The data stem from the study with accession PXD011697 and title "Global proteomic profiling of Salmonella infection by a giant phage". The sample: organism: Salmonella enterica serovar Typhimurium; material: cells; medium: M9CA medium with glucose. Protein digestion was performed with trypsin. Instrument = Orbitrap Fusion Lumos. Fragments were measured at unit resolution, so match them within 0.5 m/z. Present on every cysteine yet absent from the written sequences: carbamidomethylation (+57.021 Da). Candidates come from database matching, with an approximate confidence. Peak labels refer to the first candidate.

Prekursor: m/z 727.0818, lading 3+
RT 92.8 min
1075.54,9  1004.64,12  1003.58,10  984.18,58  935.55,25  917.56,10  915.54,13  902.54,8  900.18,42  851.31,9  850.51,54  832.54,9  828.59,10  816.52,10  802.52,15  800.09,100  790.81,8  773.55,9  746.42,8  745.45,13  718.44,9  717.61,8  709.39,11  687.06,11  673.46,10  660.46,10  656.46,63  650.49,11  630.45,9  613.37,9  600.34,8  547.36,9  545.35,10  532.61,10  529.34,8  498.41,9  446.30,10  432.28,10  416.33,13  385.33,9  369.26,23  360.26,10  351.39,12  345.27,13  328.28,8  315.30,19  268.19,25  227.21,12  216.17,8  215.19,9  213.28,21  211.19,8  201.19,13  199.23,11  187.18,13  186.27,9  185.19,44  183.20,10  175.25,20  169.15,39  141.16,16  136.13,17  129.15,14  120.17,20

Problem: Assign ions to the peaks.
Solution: {"175.25": "y(1)", "432.28": "y(4)", "545.35": "y(5)", "673.46": "y(6)", "802.52": "y(7)", "915.54": "y(8)", "687.06": "y(12)(2+)", "800.09": "y(14)(2+)", "850.51": "y(15)(2+)", "900.18": "y(16)(2+)", "935.55": "y(17)(2+)", "984.18": "y(18)(2+)", "213.28": "b(2)", "660.46": "b(7)-18", "185.19": "a(2)", "656.46": "y(18)(3+) or y(6)-17"}

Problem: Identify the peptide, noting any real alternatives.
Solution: IVPAVTPETLDKIEQLTGVR
Posterior probability: 99%